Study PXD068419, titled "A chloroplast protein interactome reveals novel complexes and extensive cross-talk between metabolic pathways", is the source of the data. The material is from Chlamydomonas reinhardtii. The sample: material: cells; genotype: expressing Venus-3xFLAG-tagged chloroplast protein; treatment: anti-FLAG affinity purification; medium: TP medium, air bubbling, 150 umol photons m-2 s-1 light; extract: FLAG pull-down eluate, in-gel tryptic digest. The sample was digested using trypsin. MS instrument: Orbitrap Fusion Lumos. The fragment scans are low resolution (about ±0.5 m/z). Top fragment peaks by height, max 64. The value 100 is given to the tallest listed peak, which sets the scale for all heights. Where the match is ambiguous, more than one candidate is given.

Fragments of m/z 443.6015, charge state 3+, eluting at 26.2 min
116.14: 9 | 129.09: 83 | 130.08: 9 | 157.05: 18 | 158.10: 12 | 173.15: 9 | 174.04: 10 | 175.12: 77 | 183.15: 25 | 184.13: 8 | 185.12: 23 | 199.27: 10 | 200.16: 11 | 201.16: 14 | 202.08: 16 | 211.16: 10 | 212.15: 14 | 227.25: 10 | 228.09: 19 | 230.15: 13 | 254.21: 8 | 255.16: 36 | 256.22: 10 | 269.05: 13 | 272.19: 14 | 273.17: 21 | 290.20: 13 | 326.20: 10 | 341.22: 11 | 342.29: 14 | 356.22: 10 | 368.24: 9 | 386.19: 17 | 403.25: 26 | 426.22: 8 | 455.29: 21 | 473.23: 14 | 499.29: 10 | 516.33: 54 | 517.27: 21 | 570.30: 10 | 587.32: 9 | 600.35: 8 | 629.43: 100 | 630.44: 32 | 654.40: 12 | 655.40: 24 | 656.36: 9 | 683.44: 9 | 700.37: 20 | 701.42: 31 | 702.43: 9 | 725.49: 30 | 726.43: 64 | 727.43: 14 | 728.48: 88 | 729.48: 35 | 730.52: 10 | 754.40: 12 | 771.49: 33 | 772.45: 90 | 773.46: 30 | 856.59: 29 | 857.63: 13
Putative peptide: INSGTKVILLDR, 99%
Mass error: +0.2 ppm
Cleavages seen: 8 of 11
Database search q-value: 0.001
Ion assignments: 175.12 is y1; 200.16 is a2; 202.08 is y3 2+; 211.16 is b2-NH3; 228.09 is b2; 272.19 is y2-H2O; 273.17 is y2-NH3; 290.20 is y2; 386.19 is y3-NH3; 403.25 is y3; 473.23 is b5; 516.33 is y4; 517.27 is y4 M+1; 629.43 is y5; 630.44 is y5 M+1; 700.37 is b7; 728.48 is y6; 729.48 is y6 M+1; 856.59 is y7; 857.63 is y7 M+1